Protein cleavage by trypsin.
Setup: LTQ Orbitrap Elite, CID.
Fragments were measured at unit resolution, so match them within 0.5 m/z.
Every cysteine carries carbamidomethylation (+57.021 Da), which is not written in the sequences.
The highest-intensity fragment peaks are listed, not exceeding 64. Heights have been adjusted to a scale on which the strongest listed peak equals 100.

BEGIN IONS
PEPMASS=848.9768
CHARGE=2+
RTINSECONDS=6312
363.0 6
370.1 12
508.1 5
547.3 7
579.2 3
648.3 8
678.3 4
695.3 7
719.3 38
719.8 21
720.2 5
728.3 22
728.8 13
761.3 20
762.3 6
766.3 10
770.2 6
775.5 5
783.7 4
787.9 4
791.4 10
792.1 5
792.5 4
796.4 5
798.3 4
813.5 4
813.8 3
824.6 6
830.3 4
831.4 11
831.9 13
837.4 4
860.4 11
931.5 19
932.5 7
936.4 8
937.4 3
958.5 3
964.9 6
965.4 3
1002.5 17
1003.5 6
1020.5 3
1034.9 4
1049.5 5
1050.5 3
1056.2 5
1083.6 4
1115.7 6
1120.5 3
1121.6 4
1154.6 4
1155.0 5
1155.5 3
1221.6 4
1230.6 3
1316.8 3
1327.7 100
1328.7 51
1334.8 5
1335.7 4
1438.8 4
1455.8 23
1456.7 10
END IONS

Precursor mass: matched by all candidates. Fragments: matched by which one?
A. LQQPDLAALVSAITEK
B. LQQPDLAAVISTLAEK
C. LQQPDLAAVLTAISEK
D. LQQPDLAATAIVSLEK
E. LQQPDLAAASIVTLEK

C
Matching b and y ions: 15 for A, 17 for B, 21 for C, 14 for D and 13 for E.

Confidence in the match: 0.99
Marked peaks: {"363.0": "y3", "370.1": "b3", "547.3": "y5", "648.3": "y6", "678.3": "b6-NH3", "695.3": "b6", "719.3": "y14-H2O++", "728.3": "y14++", "761.3": "y7", "762.3": "y7 isotope", "766.3": "b7", "837.4": "b8", "860.4": "y8", "931.5": "y9", "932.5": "y9 isotope", "936.4": "b9", "937.4": "b9 isotope", "1002.5": "y10", "1003.5": "y10 isotope", "1049.5": "b10", "1050.5": "b10 isotope", "1115.7": "y11", "1221.6": "b12", "1230.6": "y12", "1316.8": "b13-H2O", "1327.7": "y13", "1328.7": "y13 isotope", "1334.8": "b13", "1335.7": "b13 isotope", "1455.8": "y14", "1456.7": "y14 isotope"}